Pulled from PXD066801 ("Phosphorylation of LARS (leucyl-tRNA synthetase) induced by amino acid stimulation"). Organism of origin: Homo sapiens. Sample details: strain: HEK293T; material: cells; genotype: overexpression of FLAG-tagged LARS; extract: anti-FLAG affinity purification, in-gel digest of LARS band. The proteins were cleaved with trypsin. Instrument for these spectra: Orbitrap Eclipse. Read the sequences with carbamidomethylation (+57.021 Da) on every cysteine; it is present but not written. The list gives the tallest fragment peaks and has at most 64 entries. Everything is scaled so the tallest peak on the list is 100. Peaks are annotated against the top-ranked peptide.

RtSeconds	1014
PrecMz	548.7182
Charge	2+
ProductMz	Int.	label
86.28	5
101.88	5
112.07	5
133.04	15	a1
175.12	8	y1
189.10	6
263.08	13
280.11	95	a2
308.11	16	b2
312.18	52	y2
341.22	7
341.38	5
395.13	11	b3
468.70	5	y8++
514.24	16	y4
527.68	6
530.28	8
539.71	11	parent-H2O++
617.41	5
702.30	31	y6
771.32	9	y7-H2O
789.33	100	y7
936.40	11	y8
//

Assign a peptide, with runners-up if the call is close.
CFSGMSDHR [firm, 99%]

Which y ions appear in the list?
y1, y2, y4, y6, y7 and y8.

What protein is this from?
Heterogeneous nuclear ribonucleoprotein H (HNRNPH1, P31943), residues 267 to 275 (not unique: other genes encoding it, 1).

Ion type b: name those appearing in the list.
b2 and b3.